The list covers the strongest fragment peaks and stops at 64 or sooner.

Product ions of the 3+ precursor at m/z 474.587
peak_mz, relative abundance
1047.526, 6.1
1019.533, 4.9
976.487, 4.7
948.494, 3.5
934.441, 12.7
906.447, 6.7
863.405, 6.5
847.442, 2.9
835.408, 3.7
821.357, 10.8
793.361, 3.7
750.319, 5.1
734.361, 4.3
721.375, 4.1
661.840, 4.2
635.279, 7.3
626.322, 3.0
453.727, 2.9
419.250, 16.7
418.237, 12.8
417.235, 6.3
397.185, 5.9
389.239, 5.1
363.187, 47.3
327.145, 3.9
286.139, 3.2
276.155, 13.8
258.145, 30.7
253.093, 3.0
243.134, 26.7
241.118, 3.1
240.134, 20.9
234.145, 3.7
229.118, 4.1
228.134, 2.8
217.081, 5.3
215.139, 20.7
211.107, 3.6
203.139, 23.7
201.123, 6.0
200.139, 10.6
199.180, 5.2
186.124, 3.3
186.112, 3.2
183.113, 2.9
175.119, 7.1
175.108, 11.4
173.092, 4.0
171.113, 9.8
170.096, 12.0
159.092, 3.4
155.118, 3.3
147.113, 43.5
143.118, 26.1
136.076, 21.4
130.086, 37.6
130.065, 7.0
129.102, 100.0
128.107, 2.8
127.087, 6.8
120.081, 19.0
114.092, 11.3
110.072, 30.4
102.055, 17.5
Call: VAEYRDWILEK (99%)
Modifications: none | Molecular formula: C66H100N16O19 | Calculated mass: 1420.7351 Da | Share of listed intensity explained: 41% | Bond coverage: 5 of 10 | Protein match: Kallikrein B1 (KLKB1, A0A5F5PM23) | Residues: 974-984 | Organism: Equus caballus | Residues whose order the peaks leave open: E3-I8
Fragment annotation: 147.113 y1, 276.155 y2, 389.239 y3, 626.322 y9^2, 661.840 y10^2, 171.113 b2, 129.102 y1-H2O, 130.086 y1-NH3, 258.145 y2-H2O, 143.118 a2, 102.055 imm(E), 136.076 imm(Y), 159.092 imm(W)

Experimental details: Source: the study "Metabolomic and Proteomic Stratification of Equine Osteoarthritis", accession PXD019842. organism=Equus caballus. Recorded for this sample: material: synovial fluid; extract: ProteoMiner depleted. Peptides were generated by digestion with trypsin. Instrument used: Q Exactive.